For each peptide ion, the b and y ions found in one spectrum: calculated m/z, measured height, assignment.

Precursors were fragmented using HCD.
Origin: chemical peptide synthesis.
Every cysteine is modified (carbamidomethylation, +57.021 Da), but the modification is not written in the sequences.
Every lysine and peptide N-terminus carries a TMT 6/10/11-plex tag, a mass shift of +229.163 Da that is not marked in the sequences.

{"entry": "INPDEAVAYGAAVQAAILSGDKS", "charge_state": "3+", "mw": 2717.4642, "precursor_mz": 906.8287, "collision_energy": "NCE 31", "mz": [418.240,457.297,463.308,578.335,635.356,669.377,722.388,730.420,798.419,835.472,869.457,948.556,968.525,1019.593,1039.562,1090.631,1202.625,1218.689,1259.647,1317.758,1330.684,1401.721,1500.790], "int": [24,47,341,165,941,35,1000,59,59,670,188,306,282,329,400,212,176,141,47,47,71,106,82], "ion": ["y6++","b2+","y2+","y3+","y4+","b4+","y5+","y13++","b5+","y6+","b6+","y7+","b7+","y8+","b8+","y9+","b9+","y10+","b10+","y11+","b11+","b12+","b13+"]}

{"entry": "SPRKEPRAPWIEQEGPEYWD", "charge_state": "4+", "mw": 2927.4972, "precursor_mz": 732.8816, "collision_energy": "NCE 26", "mz": [134.045,320.124,352.890,483.187,528.832,636.040,678.727,721.741,740.748,773.099,816.113,870.467,953.557,1110.618,1223.666], "int": [16,333,32,48,79,32,48,159,286,32,1000,556,16,16,63], "ion": ["y1+","y2+","b5+++","y3+","b5++","b12+++","b13+++","b14+++","b15+++","b16+++","b17+++","b18+++","b12++","b15++","b17++"]}

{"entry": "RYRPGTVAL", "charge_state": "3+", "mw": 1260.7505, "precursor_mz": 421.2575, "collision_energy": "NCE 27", "mz": [132.102,193.639,203.139,353.222,430.259,480.782,530.317,557.329,565.835], "int": [540,20,270,50,10,170,640,220,1000], "ion": ["y1+","b1++","y2+","b3++","b5++","b6++","b7++","y6+","b8++"]}

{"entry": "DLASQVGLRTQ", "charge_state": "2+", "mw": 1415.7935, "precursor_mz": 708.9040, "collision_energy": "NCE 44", "mz": [147.076,248.124,345.197,404.225,458.281,517.309,529.318,574.331,585.346,616.350,673.399,744.409,801.458,843.477,888.490,900.499,959.527,1013.583,1072.611], "int": [150,190,1000,50,370,30,410,60,30,250,40,290,20,80,50,110,50,30,120], "ion": ["y1+","y2+","b1+","y3+","b2+","y4+","b3+","y5+","b9++","b4+","y6+","b5+","y7+","b6+","y8+","b7+","y9+","b8+","y10+"]}

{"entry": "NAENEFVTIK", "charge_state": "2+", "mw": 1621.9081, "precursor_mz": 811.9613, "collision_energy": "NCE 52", "mz": [344.213,376.276,415.250,489.360,544.293,590.407,658.336,787.378,934.447], "int": [1000,290,400,70,410,40,300,190,30], "ion": ["b1+","y1+","b2+","y2+","b3+","y3+","b4+","b5+","b6+"]}